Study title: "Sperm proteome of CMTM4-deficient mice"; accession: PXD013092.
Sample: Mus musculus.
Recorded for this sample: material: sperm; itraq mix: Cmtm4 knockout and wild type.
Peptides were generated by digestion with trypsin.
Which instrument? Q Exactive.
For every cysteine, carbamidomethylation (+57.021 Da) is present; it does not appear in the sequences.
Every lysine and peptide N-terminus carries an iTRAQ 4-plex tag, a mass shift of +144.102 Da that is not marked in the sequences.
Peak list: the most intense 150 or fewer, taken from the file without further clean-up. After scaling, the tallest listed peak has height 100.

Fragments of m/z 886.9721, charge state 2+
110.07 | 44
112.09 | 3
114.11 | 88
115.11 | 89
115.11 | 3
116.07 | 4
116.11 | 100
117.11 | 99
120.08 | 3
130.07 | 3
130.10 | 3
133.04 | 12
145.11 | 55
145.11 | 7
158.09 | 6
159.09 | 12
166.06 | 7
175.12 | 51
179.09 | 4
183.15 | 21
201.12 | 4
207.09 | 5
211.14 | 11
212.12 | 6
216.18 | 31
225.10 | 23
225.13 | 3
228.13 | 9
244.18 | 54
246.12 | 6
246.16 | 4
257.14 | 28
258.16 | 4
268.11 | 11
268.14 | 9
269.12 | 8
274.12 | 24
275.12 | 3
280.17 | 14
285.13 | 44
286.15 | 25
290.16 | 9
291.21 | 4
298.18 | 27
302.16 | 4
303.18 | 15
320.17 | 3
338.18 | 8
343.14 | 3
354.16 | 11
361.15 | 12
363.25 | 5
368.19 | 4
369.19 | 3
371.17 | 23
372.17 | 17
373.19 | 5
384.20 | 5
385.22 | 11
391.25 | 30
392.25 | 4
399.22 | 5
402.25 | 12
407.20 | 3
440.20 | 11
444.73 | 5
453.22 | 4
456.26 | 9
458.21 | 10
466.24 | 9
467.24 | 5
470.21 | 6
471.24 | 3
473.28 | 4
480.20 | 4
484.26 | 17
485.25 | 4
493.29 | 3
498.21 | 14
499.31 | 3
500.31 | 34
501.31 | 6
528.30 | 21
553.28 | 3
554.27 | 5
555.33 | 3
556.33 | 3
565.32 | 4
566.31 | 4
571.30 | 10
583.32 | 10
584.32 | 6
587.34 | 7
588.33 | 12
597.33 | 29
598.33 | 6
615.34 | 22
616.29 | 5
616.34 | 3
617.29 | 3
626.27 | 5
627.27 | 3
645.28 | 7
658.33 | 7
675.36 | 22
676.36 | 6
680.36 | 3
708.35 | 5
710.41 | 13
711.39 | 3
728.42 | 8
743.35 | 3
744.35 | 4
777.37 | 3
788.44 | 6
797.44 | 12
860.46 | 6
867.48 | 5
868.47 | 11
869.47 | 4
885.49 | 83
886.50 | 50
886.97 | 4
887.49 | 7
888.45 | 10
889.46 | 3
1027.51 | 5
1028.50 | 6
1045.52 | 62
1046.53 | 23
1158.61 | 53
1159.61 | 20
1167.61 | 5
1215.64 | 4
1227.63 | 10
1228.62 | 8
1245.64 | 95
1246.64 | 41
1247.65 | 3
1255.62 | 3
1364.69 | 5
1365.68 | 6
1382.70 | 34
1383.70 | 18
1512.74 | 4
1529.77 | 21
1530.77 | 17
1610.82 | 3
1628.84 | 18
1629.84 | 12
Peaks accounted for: 175.12 = y1, 303.18 = y2, 402.25 = y3, 588.33 = y4, 675.36 = y5, 788.44 = y6, 1045.52 = y8, 1158.61 = y9, 1245.64 = y10, 1382.70 = y11, 1529.77 = y12, 244.18 = b1, 391.25 = b2, 528.30 = b3, 615.34 = b4, 728.42 = b5, 444.73 = b6 2+, 158.09 = y1-NH3, 286.15 = y2-NH3, 385.22 = y3-NH3, 571.30 = y4-NH3, 658.33 = y5-NH3, 867.48 = y7-H2O, 868.47 = y7-NH3, 1027.51 = y8-H2O, 1028.50 = y8-NH3, 1227.63 = y10-H2O, 1364.69 = y11-H2O, 1365.68 = y11-NH3, 1512.74 = y12-NH3, 597.33 = b4-H2O, 710.41 = b5-H2O, 1167.61 = b9-H2O, 216.18 = a1, 363.25 = a2, 500.31 = a3, 587.34 = a4, 886.97 = parent 2+, 183.15 = int PI-CO, 201.12 = int SL, 207.09 = int HS-H2O, 211.14 = int PI, 225.10 = int HS, 228.13 = int VQ, 246.12 = int SW-CO, 257.14 = int FH-CO, 274.12 = int SW, 280.17 = int PIS-H2O, 285.13 = int FH, 298.18 = int PIS, 320.17 = int HSL-H2O, 338.18 = int HSL, 343.14 = int SLC-H2O, 354.16 = int FHS-H2O, 361.15 = int SLC, 371.17 = int LCP, 372.17 = int FHS, 373.19 = int SWV, 458.21 = int SLCP, 484.26 = int LCPI, 485.25 = int FHSL, 498.21 = int HSLC, 583.32 = int PISWV, 711.39 = int PISWVQ, 110.07 = immonium H, 112.09 = immonium R-NH3, 120.08 = immonium F, 133.04 = immonium C(cam), 159.09 = immonium W, 145.11 = tag ion, 114.11 = tag reporter, 115.11 = tag reporter, 115.11 = tag reporter, 116.11 = tag reporter, 117.11 = tag reporter, 275.12 = int SW M+1, 392.25 = b2 M+1, 501.31 = a3 M+1, 598.33 = b4-H2O M+1, 616.34 = b4 M+1, 676.36 = y5 M+1, 869.47 = y7-NH3 M+1, 1046.53 = y8 M+1, 1159.61 = y9 M+1, 1246.64 = y10 M+1, 1247.65 = y10 M+2, 1383.70 = y11 M+1, 1530.77 = y12 M+1
Putative peptide: VFHSLCPISWVQR - 99%
Modified residues: only the fixed ones
Mass error: -1.0 ppm
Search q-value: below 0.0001
Taxon: Mus musculus
Observed mass: 1771.930 Da
Order taken from the database: none